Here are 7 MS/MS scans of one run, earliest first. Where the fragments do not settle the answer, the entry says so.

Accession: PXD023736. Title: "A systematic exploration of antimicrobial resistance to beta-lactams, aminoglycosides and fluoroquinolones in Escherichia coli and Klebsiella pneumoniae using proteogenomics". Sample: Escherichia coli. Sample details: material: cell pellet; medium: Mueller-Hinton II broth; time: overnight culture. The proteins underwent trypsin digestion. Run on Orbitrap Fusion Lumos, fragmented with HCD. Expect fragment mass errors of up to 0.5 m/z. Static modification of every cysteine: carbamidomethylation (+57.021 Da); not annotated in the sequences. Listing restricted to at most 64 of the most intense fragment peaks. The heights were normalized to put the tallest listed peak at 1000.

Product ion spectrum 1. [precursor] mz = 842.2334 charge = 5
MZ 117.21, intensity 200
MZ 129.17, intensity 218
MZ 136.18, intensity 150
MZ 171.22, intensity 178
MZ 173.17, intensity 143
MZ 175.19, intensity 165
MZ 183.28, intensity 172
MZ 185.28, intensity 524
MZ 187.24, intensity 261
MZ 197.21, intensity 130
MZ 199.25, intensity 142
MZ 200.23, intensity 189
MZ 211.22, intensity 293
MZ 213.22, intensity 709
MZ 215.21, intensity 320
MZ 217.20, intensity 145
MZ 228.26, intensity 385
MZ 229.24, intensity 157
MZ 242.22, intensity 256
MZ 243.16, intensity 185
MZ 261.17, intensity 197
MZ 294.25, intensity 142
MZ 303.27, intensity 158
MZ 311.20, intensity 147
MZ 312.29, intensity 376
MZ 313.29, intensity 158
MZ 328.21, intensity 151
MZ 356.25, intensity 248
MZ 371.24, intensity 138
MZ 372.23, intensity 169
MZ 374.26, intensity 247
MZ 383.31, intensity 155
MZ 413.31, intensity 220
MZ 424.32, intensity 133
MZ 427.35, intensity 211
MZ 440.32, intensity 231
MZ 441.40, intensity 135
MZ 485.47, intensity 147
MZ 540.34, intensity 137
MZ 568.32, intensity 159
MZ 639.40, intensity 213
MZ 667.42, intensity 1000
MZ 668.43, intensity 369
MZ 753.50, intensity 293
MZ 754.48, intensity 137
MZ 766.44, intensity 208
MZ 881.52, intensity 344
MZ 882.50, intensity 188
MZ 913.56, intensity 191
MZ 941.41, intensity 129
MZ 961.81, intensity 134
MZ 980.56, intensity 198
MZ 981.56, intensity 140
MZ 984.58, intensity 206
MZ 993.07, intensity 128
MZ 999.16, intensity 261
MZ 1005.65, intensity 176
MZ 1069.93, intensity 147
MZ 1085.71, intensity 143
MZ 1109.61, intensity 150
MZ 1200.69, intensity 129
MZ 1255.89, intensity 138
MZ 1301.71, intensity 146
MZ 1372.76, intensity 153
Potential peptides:
* VQQAIDTITLLQMEIEELKEKN[+0.9840]NSLSQEVQNAQHQR, probability 0.35
* VQQAIDTITLLQMEIEELKEKNN[+0.9840]SLSQEVQNAQHQR, probability 0.25
* VQQAIDTITLLQMEIEELKEKNNSLSQ[+0.9840]EVQNAQHQR, probability 0.15
* VQQAIDTITLLQMEIEELKEKNNSLSQEVQN[+0.9840]AQHQR, probability 0.10
Precursor neutral mass: 4206.131 Da
Ions assigned, taking the likeliest candidate:
  228.26 b2
  881.52 y7
  211.22 b2-NH3
  753.50 y6
  356.25 b3
  440.32 y3
  639.40 y5
  427.35 b4
  980.56 y8
  200.23 a2
  882.50 y7 13C
  175.19 y1
  568.32 y4
  303.27 y2
  328.21 a3 or b6²⁺
  1109.61 y9
  981.56 y8 13C
  1255.89 y21²⁺
  540.34 b5
  754.48 y6 13C

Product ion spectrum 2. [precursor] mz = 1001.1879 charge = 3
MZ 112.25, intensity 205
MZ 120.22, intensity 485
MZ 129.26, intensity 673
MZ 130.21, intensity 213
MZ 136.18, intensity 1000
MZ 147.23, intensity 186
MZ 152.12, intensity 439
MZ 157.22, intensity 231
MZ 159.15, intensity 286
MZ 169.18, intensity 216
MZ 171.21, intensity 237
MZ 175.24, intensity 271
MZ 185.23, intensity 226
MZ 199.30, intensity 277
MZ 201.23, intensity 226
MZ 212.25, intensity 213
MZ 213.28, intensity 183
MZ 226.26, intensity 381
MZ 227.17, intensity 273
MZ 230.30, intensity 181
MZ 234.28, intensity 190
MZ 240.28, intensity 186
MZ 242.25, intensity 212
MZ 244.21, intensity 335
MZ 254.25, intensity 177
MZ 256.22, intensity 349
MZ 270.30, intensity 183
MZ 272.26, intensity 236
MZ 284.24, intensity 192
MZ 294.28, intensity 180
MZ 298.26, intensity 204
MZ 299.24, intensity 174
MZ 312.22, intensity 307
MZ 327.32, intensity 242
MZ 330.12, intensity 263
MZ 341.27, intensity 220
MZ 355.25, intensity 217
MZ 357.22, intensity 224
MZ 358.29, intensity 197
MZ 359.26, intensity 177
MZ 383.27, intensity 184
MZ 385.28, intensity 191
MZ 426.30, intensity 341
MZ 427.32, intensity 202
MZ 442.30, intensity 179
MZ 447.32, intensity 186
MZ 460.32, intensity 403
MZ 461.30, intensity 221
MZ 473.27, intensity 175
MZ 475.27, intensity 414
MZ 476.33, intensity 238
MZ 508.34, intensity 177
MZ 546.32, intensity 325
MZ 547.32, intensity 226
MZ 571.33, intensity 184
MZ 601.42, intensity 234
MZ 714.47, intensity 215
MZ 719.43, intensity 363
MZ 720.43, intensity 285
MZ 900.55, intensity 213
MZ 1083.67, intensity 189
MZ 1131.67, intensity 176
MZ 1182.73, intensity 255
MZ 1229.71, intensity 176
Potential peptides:
* LDLQN[+0.9840]GRIDGVFGDTAVVTEWLKDNPK, probability 0.55
* LDLQNGRIDGVFGDTAVVTEWLKDNPK selected as M+1, probability 0.25
Precursor neutral mass: 3000.542 Da
Ions assigned, taking the likeliest candidate:
  129.26 y1-H2O
  120.22 F immonium
  226.26 y2-H2O
  244.21 y2
  159.15 W immonium
  1182.73 b11
  601.42 y5
  201.23 a2
  341.27 y3-NH3
  714.47 y6
  900.55 y7
  1083.67 b10
  147.23 y1
  1229.71 y10
  473.27 y4

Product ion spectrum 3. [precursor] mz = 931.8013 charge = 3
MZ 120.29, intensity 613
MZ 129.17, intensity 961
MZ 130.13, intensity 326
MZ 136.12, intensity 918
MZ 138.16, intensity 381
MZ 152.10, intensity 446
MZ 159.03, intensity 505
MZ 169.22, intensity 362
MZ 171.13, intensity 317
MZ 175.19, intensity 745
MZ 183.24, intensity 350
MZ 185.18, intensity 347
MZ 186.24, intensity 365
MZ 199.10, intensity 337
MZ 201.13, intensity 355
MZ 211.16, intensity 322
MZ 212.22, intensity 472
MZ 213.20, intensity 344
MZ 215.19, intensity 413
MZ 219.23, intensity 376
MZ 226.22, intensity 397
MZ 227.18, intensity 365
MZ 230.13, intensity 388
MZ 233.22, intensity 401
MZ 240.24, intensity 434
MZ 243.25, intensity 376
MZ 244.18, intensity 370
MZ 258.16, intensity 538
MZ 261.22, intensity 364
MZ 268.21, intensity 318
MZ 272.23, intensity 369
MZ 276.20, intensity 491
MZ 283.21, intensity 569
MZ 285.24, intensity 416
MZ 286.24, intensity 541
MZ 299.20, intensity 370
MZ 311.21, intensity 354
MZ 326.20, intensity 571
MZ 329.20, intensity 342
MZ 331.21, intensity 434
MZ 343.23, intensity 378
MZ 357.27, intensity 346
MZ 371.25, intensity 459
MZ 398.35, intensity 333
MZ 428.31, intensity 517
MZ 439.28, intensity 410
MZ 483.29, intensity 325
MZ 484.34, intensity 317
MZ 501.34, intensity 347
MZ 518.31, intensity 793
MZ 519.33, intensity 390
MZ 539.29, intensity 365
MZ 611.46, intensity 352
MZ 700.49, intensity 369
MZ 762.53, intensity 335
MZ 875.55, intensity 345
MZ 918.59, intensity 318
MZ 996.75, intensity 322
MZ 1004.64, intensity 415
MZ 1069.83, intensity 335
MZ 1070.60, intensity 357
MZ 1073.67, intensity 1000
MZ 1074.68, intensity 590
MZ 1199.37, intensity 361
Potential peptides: no peptide assigned
Precursor neutral mass: 2792.382 Da

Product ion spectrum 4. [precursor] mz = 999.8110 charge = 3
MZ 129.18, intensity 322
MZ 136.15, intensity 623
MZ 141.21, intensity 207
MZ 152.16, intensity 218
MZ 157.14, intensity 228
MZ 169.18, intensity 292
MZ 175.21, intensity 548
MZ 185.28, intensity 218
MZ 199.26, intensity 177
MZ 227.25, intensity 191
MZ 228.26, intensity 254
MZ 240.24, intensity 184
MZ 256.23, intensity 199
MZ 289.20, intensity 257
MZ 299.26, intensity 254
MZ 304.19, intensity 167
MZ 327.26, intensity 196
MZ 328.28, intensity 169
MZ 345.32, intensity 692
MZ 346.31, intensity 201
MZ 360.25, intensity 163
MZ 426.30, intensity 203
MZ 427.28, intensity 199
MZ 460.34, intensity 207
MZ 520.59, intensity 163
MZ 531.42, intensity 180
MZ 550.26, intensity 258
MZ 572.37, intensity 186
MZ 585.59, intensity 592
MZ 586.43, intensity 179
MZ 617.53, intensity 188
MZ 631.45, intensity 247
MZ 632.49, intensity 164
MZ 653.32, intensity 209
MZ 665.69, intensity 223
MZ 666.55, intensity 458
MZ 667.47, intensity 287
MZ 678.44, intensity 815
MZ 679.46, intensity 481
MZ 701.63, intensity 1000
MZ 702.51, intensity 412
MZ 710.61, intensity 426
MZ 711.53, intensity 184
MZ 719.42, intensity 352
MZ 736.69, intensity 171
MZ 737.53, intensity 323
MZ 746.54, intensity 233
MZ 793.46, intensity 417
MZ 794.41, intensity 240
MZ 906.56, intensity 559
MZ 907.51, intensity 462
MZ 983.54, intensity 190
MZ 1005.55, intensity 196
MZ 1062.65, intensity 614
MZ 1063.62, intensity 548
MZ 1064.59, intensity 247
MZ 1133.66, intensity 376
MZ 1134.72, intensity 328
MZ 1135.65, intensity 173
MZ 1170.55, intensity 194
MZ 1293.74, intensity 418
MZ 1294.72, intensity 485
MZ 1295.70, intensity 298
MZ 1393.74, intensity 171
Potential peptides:
* APAMM[+15.9949]AGHSLGEYSALVCAGVIDFADAVR selected as M+2, probability 0.60
* APAM[+15.9949]MAGHSLGEYSALVCAGVIDFADAVR selected as M+2, probability 0.40
Precursor neutral mass: 2996.411 Da (M+2 peak)
Ions assigned, taking the likeliest candidate:
  701.63 b14-H2O²⁺
  678.44 y6
  345.32 y3
  136.15 Y immonium
  1062.65 y10
  585.59 b12²⁺
  906.56 y8
  175.21 y1
  710.61 b14²⁺
  1293.74 y12
  793.46 y7
  1133.66 y11
  1134.72 y11 13C
  169.18 b2
  794.41 y7 13C
  157.14 y1-H2O
  460.34 y4
  141.21 a2
  256.23 y2-H2O
  1005.55 y9
  327.26 y3-H2O
  983.54 b10
  240.24 b3
  531.42 y5

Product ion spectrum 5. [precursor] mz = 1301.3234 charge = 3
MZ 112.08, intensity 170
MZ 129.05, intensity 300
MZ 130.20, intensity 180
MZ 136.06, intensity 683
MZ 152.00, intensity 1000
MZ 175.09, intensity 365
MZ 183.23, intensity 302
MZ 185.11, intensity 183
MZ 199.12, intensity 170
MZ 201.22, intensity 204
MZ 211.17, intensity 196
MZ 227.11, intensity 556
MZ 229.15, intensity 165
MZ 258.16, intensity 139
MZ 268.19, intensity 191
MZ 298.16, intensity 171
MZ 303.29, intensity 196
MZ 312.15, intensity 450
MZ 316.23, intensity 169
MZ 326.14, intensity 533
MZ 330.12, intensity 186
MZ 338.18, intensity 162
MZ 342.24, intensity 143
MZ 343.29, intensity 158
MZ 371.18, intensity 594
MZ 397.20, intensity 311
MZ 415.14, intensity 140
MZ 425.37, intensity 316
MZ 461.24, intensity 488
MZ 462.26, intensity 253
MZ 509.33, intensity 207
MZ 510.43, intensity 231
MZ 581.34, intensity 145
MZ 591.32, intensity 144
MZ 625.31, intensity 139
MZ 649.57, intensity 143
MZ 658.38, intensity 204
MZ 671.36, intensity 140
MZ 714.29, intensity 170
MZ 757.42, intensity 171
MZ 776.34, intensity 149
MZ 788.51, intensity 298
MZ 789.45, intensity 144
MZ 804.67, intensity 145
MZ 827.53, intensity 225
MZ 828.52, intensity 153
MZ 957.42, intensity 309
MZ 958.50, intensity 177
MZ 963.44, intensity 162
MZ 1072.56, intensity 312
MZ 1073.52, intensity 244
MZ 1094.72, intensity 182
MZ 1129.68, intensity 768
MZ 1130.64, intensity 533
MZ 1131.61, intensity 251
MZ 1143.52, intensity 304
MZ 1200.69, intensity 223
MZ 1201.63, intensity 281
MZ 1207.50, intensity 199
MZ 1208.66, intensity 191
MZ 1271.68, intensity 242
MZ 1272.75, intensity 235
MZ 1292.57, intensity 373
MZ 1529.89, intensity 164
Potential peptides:
* CTDTLKGPLLESYEICPIPEVVLAAPEDLVDSAQR selected as M+3, probability 0.90
Modified residues: only the fixed ones
Elemental formula: C170H276N42O58S2
Calculated mass: 3897.9380 Da
Precursor neutral mass: 3900.948 Da (M+3 peak)
Residues whose order the peaks leave open: C1-L5, K6-G7, P8-S12, Y13-E14, I15-P19, E20-L23, P26-D28, V30-D31, S32-A33
Ions assigned:
  152.00 y2²⁺
  1129.68 y10
  136.06 Y immonium
  1130.64 y10 13C
  461.24 y4
  1292.57 y23²⁺
  175.09 y1
  788.51 y7
  1271.68 y12
  1272.75 y12 13C
  1200.69 y11
  658.38 b12²⁺ or y6-NH3
  303.29 y2
  1094.72 b19²⁺
  338.18 y6²⁺
  776.34 b7
  804.67 b14²⁺
  591.32 b5
  789.45 y7 13C

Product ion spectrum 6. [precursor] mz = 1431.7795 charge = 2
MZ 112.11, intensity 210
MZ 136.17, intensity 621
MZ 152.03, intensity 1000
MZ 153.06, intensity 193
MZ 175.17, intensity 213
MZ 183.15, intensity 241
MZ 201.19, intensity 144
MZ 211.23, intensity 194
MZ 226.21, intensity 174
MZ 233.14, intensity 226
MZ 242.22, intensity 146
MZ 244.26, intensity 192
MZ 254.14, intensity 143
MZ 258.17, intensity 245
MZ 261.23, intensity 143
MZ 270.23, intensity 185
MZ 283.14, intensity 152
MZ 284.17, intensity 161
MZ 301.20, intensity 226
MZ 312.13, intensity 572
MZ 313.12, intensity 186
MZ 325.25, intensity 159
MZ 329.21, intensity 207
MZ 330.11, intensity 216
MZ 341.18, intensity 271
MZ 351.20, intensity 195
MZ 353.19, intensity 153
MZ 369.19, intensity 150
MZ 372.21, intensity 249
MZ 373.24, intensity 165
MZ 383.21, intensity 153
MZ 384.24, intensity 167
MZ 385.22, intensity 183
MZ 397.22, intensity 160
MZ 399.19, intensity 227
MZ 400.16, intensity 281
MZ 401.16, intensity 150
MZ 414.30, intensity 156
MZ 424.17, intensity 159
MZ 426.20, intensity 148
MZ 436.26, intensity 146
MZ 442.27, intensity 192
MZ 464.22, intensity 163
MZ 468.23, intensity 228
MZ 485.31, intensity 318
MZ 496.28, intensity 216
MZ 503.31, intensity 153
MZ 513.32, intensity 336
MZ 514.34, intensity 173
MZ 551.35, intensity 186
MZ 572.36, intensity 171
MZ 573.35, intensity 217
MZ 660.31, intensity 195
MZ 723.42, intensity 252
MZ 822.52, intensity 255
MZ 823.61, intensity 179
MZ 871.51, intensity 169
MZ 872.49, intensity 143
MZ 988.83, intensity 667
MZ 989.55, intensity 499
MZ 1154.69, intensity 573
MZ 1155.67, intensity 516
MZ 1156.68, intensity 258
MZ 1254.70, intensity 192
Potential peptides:
* IAAEGALPYPPGVLCVVPGEIWGGAVLR selected as M+1, probability 0.80
Precursor neutral mass: 2861.544 Da (M+1 peak)
Ions assigned:
  988.83 y19²⁺
  136.17 Y immonium
  1154.69 y11
  1155.67 y11 13C
  513.32 b6
  485.31 a6
  723.42 b8
  175.17 y1
  442.27 b5
  270.23 y2-H2O
  385.22 b4
  572.36 y6
  871.51 y8
  424.17 b5-H2O
  414.30 a5

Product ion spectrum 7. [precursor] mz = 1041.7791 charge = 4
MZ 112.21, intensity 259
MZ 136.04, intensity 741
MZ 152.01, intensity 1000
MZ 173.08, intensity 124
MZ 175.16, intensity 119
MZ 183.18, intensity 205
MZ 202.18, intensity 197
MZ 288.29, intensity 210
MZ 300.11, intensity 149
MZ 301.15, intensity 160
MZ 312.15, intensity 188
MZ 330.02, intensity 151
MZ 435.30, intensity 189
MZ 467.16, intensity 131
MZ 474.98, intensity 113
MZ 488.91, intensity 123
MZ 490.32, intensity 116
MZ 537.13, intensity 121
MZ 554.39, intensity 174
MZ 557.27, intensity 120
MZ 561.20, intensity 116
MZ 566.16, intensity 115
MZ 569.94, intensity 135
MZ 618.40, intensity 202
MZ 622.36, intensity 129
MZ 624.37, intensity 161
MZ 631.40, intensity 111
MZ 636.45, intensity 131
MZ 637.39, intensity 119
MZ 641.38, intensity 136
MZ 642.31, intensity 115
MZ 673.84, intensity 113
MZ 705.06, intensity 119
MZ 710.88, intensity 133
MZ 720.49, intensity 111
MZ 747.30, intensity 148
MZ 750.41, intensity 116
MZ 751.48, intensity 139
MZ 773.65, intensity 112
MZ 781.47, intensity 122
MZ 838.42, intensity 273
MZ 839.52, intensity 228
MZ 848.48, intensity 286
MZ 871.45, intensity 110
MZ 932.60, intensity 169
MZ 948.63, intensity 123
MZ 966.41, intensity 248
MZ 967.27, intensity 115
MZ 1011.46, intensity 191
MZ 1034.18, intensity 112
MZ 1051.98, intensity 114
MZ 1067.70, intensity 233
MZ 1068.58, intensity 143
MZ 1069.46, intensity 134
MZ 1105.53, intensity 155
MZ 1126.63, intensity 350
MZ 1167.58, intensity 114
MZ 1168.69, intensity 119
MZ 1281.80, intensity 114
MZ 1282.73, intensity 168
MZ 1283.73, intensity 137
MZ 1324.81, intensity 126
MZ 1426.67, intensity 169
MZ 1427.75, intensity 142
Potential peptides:
* SNVTEGALVQNGQATALATVQQLDPIYVDVTQSSNDFLR selected as M+1, probability 0.70
* SNVTEGALVQN[+0.9840]GQATALATVQQLDPIYVDVTQSSNDFLR, probability 0.10
* SNVTEGALVQNGQATALATVQQLDPIYVDVTQ[+0.9840]SSNDFLR, probability 0.05
Precursor neutral mass: 4163.087 Da (M+1 peak)
Ions assigned, taking the likeliest candidate:
  136.04 Y immonium
  838.42 y7
  966.41 y8
  1067.70 y9
  288.29 y2
  202.18 b2
  435.30 y3
  301.15 b3
  1068.58 y9 13C
  751.48 y6
  641.38 b7-H2O or y11²⁺
  175.16 y1
  967.27 y8 13C
  1281.80 y11
  871.45 b9